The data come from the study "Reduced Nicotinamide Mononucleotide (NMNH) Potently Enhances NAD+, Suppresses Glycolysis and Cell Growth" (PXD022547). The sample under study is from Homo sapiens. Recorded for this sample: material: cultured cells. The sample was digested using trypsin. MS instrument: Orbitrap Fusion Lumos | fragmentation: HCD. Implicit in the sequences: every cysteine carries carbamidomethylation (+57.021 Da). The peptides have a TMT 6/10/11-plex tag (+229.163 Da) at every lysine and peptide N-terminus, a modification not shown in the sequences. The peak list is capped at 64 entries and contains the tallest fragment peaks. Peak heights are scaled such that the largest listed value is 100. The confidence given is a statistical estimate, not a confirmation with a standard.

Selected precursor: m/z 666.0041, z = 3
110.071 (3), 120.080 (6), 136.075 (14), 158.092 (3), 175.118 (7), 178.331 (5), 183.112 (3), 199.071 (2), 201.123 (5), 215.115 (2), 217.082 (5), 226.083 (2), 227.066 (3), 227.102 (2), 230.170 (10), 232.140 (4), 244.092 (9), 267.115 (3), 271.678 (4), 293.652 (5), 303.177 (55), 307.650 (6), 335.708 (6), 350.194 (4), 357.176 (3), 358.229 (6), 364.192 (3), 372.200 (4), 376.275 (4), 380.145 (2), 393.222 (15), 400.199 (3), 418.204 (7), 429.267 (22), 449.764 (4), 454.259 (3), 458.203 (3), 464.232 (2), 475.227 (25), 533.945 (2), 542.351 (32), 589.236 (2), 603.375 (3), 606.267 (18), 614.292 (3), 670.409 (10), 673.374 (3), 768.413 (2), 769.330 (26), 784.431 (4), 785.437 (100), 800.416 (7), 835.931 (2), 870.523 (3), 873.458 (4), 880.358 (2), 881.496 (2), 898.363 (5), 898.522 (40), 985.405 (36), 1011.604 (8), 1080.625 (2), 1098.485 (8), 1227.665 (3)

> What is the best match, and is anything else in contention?
  QALQDLLSEYMGN[+0.9840]AGR (confidence 99%)

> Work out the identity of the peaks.
136.08,Imm-Y
158.09,y1-NH3
175.12,y1
183.11,int LS-H2O
199.07,int SE-H2O
201.12,int LS
215.12,y2-NH3
217.08,int SE
230.17,tag ion
232.14,y2
244.09,int QD
303.18,y3
357.18,int LQD
358.23,b1
380.15,int SEY
418.20,y4
429.27,b2
458.20,y5-NH3
475.23,y5
542.35,b3
589.24,y6-NH3
606.27,y6
670.41,b4
768.41,b5-NH3
769.33,y7
785.44,b5
870.52,a6
880.36,y8-H2O
881.50,b6-NH3
898.52,b6
985.41,y9
1011.60,b7
1080.63,b8-H2O
1098.49,y10

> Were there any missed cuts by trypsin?
None.

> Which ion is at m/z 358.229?
m/z 358.229 corresponds to b1, i.e. the first residue (Q), charge 1+.